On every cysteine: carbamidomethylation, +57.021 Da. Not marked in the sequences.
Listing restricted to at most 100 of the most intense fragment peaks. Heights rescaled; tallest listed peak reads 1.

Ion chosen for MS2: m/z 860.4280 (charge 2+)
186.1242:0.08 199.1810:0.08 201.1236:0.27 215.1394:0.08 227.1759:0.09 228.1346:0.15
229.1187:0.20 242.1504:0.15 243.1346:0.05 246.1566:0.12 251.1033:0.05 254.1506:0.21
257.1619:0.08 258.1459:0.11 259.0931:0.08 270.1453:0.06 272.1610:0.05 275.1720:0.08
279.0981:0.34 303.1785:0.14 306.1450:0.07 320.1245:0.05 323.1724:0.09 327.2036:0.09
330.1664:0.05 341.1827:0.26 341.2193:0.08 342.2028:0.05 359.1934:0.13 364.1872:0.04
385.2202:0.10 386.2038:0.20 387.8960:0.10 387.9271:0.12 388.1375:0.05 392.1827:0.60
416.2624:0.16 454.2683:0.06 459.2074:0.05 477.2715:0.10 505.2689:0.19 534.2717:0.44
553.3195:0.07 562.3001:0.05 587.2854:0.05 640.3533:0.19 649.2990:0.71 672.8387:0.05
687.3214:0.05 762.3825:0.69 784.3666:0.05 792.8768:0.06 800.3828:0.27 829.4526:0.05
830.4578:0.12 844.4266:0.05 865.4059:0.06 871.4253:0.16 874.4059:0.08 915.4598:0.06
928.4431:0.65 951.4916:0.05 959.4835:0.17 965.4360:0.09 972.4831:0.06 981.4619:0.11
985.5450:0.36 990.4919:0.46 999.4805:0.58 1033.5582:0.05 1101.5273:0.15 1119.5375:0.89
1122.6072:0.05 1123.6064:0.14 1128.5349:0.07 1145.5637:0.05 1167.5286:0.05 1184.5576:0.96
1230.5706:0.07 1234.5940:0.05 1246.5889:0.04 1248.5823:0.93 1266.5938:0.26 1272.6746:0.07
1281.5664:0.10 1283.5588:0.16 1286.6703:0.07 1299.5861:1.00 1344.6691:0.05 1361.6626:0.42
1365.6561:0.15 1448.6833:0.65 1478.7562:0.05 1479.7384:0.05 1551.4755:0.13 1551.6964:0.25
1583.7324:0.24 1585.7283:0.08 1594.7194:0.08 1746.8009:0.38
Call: ASISLEEEVLDMQQK
Probability: 99%
Competing matches: none close
Modified residues: none; Calculated monoisotopic mass: 1718.8397 Da; Precursor error: +1.0 ppm; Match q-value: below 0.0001; Order taken from the database: A1-I3, E8-V9, M12-Q13, Q14-K15
Marked peaks: 254.1506 b3-H2O, 257.1619 y2-H2O, 258.1459 y2-NH3, 272.1610 b3, 275.1720 y2, 330.1664 int(SLE), 341.1827 b4-H2O, 342.2028 int(EVL), 359.1934 b4, 385.2202 y3-H2O, 386.2038 y3-NH3, 388.1375 int(EEE), 454.2683 b5-H2O, 459.2074 int(SLEE), 534.2717 y4, 649.2990 y5, 762.3825 y6, 844.4266 y7-NH3, 972.4831 y8-H2O, 990.4919 y8, 1101.5273 y9-H2O, 1119.5375 y9, 1230.5706 y10-H2O, 1248.5823 y10, 1361.6626 y11

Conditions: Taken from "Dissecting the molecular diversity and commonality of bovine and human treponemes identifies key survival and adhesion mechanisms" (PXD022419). Digestion: trypsin. MS instrument: Q Exactive.